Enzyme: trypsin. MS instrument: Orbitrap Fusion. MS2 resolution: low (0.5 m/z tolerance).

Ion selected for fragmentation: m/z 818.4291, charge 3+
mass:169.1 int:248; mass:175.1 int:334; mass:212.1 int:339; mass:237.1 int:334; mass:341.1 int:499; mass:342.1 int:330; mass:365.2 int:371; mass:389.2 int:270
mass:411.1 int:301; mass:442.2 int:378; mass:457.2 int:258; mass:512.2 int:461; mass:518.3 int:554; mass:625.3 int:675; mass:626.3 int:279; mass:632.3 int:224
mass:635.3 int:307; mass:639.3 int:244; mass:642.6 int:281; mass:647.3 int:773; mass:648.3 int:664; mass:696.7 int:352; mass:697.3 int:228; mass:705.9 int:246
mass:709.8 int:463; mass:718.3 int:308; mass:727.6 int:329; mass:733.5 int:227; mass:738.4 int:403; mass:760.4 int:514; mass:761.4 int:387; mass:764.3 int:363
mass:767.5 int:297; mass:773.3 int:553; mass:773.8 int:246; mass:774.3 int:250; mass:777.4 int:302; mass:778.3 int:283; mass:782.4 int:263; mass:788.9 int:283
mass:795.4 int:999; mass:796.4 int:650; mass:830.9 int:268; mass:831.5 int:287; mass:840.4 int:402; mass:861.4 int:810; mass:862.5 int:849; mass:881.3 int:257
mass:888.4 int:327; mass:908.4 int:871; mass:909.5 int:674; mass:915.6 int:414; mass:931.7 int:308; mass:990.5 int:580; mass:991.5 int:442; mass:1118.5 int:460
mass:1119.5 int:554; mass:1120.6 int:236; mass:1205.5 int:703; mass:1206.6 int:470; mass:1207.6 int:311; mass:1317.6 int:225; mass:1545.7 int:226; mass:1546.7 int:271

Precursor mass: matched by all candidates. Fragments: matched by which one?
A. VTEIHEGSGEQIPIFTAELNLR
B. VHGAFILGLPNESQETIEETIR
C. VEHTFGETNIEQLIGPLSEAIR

B, i.e. VHGAFILGLPNESQETIEETIR.

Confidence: near certain
Identified fragments: {"175.1": "y1", "237.1": "b2", "365.2": "b4", "389.2": "y3", "512.2": "b5", "518.3": "y4", "625.3": "b6", "626.3": "b6 M+1", "647.3": "y5", "738.4": "b7", "760.4": "y6", "767.5": "a8", "773.3": "y13++", "777.4": "b8-H2O", "795.4": "b8", "796.4": "b8 M+1", "861.4": "y7", "908.4": "b9", "990.5": "y8", "991.5": "y8 M+1", "1118.5": "y9", "1205.5": "y10", "1206.6": "y10 M+1", "1317.6": "b13-H2O or y11-NH3", "1545.7": "y13", "1546.7": "y13 M+1"}